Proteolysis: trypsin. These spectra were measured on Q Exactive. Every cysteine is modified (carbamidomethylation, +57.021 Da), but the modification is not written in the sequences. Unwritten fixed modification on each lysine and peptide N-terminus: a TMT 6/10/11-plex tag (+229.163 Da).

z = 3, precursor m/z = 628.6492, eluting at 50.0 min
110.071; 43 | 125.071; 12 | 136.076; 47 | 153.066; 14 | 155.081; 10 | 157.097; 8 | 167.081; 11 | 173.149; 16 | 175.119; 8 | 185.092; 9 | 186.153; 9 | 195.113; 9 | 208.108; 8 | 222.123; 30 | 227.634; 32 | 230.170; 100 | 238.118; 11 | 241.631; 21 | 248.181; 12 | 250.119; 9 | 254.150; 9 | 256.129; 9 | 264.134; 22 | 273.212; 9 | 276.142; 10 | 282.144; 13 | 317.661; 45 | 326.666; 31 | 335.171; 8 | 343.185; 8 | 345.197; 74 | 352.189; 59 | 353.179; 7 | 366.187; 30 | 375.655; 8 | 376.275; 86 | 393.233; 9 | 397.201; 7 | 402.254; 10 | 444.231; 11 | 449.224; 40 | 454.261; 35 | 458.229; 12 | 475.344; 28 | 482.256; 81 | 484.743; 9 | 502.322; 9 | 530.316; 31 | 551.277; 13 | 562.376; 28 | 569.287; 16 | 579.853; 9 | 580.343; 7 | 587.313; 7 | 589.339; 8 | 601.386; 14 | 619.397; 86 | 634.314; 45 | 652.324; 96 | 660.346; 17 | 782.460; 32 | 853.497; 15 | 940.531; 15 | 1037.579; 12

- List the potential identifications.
  DHST[Phospho]PPSAYGSVK [highly likely]; DHS[Phospho]TPPSAYGSVK [less likely]

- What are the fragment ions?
  230.17 (cleaved tag), 652.32 (b(4)-H3PO4), 619.40 (y(4)), 376.28 (y(1)), 482.26 (b(2)), 345.20 (b(1)), 136.08 (imm Y), 110.07 (imm H), 454.26 (a(2)), 782.46 (y(5)), 326.67 (b(4)-H3PO4++), 475.34 (y(2)), 562.38 (y(3)), 264.13 (int. PPS-H2O), 241.63 (b(2)++), 569.29 (b(3)), 940.53 (y(7)), 853.50 (y(6)), 601.39 (y(4)-H2O), 282.14 (int. PPS), 551.28 (b(3)-H2O), 1037.58 (y(8)), 238.12 (int. PSA-H2O), 167.08 (int. PS-H2O), 276.14 (b(3)-H2O++), 195.11 (int. PP), 185.09 (int. PS), 256.13 (int. PSA), 157.10 (int. PS-CO), 375.66 (b(4)++), 353.18 (int. PPSA)

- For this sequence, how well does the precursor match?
  The calculated m/z comes out at 628.6483, for an error of +1.4 ppm.

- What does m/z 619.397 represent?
  It is y(4) at m/z 619.397: the last 4 residues (GSVK), charge 1+.